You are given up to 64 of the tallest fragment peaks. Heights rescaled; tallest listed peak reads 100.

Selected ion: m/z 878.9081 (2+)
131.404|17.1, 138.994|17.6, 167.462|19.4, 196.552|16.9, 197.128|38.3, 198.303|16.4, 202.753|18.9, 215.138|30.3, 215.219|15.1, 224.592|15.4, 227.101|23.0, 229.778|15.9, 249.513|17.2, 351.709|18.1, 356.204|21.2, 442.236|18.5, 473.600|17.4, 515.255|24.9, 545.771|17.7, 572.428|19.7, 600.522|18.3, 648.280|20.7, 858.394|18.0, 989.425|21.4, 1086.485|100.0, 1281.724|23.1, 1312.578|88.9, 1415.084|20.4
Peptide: LTETPEPMDVENPER - probable
Bond coverage: 6 of 14 | Source protein: Signal transducer and activator of transcription (STAT1, A0A671XHP9) | Position in protein: 680-694 | Organism: Sparus aurata | Order not fixed by the main ion series: L1-T2, E3-T4, P5-E6, D9-E11, N12-R15
Ion assignments: b2-H2O+ at 197.128 | b2+ at 215.138 | internal PE at 227.101 | y4+ at 515.255 | y11-NH3++ at 648.280 | y7+ at 858.394 | y8+ at 989.425 | y9+ at 1086.485 | y11+ at 1312.578

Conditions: Organism of origin: Sparus aurata. Recorded for this sample: material: liver; trial: net handling; time: 45 days. Peptides were produced with trypsin as the protease. Instrument = Q Exactive.